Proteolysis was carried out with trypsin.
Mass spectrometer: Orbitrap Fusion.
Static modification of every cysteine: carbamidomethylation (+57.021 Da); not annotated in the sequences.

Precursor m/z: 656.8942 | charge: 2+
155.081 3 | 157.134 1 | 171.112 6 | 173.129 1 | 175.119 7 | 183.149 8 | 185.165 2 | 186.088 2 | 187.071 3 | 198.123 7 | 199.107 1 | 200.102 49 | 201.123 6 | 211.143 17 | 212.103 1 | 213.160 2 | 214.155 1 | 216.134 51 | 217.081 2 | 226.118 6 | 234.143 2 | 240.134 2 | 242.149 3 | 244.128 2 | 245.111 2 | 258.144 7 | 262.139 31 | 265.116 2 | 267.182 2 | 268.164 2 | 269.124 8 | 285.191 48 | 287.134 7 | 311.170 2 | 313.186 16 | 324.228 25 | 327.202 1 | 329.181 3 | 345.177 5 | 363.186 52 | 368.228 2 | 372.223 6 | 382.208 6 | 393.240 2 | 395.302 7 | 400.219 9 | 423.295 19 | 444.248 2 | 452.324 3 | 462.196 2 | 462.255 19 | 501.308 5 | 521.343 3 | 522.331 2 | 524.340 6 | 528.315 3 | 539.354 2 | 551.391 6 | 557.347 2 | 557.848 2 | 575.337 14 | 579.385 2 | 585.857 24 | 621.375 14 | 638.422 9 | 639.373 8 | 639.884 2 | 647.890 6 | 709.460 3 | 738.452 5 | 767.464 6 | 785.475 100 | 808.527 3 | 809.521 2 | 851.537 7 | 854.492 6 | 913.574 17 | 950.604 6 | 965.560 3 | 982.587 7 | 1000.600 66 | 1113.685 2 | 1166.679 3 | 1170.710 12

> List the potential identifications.
AAGISKPLLVTDK
Est. probability: 99%

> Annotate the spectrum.
y2 262.139; y3 363.186; y4 462.255; y5 575.337; y7 785.475; y7²⁺ 393.240; y8 913.574; y9 1000.600; y10 1113.685; y10²⁺ 557.347; y11 1170.710; y11²⁺ 585.857; y12²⁺ 621.375; b3 200.102; b4 313.186; b5 400.219; b6 528.315; b8 738.452; b9 851.537; b10 950.604; b12 1166.679; y2-H2O 244.128; y2-NH3 245.111; y3-H2O 345.177; y4-H2O 444.248; y7-H2O 767.464; y9-H2O 982.587; b5-H2O 382.208; a4 285.191; a5 372.223; prec-H2O²⁺ 647.890; int. GI 171.112; int. IS-CO 173.129; int. PL-CO 183.149; int. LV-CO 185.165; int. SK-H2O 198.123; int. IS 201.123; int. PL 211.143; int. LV 213.160; int. SK 216.134; int. TD 217.081; int. GIS-H2O 240.134; int. AGI 242.149; int. GIS 258.144; int. PLL 324.228; int. AGIS 329.181; int. PLLV 423.295; int. KPLL 452.324; int. PLLVT 524.340; int. PLLVTD 639.373; y10²⁺ 13C 557.848

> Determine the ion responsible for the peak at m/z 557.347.
The annotation at m/z 557.347 is y10²⁺, which stands for the last 10 residues (ISKPLLVTDK), charge 2+.

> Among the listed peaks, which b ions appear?
b3, b4, b5, b6, b8, b9, b10 and b12.